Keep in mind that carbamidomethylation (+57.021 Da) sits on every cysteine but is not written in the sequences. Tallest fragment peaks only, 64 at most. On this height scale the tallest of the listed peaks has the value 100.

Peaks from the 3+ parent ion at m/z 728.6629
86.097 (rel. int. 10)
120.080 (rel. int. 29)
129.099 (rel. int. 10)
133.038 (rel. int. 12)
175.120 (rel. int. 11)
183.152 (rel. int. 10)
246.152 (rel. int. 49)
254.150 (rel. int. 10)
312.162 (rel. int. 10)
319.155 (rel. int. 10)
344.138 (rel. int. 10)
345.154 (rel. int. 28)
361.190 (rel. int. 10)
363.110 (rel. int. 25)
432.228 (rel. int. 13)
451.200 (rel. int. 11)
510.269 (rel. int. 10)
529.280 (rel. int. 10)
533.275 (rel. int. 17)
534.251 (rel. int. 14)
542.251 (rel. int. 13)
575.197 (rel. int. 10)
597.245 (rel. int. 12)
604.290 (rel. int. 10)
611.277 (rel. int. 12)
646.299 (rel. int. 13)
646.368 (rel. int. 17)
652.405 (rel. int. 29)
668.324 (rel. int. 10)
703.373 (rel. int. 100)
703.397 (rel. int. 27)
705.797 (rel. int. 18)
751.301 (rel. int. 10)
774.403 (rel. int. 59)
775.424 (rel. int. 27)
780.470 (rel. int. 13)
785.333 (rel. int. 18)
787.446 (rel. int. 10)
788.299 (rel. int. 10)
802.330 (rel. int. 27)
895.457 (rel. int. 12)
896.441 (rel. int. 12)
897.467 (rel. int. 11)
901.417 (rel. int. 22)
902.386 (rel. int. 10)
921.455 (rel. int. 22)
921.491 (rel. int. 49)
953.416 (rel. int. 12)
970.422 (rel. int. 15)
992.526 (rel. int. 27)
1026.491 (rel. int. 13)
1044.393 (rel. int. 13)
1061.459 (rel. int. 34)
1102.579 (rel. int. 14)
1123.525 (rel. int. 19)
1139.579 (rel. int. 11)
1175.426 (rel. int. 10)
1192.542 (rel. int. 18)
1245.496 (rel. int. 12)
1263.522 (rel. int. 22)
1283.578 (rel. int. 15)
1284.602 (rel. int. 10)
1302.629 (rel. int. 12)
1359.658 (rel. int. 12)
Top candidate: ICALDDNVCMAFAGLTADAR
Posterior probability: 99%
Mods: only the fixed ones
Calculated mass: 2182.9809 Da
Matched intensity: 47%
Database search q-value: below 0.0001
Source protein: Proteasome subunit alpha type-7 (PSMA7, O14818)
Protein positions: 62-81
Taxon: Homo sapiens
Measured neutral mass: 2182.967 Da
Annotated peaks: y1 175.120, y2 246.152, y3 361.190, y4 432.228, y5 533.275, y7 703.373, y8 774.403, y9 921.491, y10 992.526, y12 1283.578, b3 345.154, b7 802.330, b8 901.417, b9 1061.459, b11 1263.522, b9-NH3 1044.393, b11-H2O 1245.496, immonium L/I 86.097, immonium F 120.080

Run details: Source organism: Homo sapiens. Recorded for this sample: material: induced pluripotent stem cells; strain: 32R1-P32. The digest was prepared with trypsin. Measurements were performed with TripleTOF 5600 as the instrument.